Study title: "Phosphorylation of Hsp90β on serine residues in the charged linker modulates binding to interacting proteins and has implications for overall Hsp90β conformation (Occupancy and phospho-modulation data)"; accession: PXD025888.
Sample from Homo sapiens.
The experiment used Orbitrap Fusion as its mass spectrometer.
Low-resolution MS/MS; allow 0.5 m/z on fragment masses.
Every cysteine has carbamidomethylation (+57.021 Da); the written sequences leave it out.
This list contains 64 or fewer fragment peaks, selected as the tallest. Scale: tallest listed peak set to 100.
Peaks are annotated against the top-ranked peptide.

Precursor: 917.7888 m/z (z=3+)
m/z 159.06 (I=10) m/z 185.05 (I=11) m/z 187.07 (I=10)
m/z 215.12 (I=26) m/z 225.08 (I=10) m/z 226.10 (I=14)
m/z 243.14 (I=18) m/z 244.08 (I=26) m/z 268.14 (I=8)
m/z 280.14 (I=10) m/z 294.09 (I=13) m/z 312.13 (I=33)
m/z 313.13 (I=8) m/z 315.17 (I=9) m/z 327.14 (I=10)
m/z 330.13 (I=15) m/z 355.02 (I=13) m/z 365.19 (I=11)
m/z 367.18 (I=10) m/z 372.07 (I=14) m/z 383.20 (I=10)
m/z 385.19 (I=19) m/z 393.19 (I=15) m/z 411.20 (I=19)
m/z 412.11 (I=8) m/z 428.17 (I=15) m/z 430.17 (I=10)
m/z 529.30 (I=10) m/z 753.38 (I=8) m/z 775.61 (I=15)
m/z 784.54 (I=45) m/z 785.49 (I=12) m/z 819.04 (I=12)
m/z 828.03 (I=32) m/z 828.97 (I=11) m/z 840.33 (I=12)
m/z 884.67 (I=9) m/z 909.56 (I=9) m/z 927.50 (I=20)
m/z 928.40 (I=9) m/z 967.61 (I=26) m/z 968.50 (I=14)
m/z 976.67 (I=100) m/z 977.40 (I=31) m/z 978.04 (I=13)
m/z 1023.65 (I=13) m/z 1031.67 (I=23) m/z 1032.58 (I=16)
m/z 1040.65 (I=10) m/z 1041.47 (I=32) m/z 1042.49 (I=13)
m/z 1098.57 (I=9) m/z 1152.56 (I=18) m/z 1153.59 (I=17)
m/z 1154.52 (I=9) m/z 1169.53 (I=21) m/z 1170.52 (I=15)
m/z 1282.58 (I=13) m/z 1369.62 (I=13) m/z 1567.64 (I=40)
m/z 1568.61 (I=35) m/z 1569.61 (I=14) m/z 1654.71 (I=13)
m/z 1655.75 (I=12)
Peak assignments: [(225.08, "b2-18"), (226.10, "y2"), (243.14, "b2"), (312.13, "b3-18"), (327.14, "y3"), (330.13, "b3"), (411.20, "b4-18 or y4-17"), (428.17, "y4"), (529.30, "y5"), (753.38, "y7"), (784.54, "y15^2+"), (819.04, "y16-18^2+"), (828.03, "y16^2+"), (840.33, "y8"), (884.67, "y17^2+"), (927.50, "y9"), (928.40, "y9 13C"), (967.61, "y19-18^2+"), (976.67, "y19^2+"), (1031.67, "y20-18^2+"), (1040.65, "y20^2+"), (1041.47, "y10"), (1042.49, "y10 13C"), (1169.53, "y11"), (1170.52, "y11 13C"), (1282.58, "y12"), (1369.62, "y13"), (1567.64, "y15"), (1568.61, "y15 13C"), (1654.71, "y16"), (1655.75, "y16 13C")]
Top hit: ELSVQDQPSLSPTSLQNSSSHTTTAK[Label:13C(6)15N(2)]
Assignment confidence: very strong
Formula: C107[13C]6H187N31[15N]2O46 | Calculated monoisotopic mass: 2750.3450 Da | Error: -0.2 ppm | Bond coverage: 18 of 25 | From protein: CCR4-NOT transcription complex subunit 4 (CNOT4, O95628) | Taxon: Homo sapiens | Neutral mass: 2750.345 Da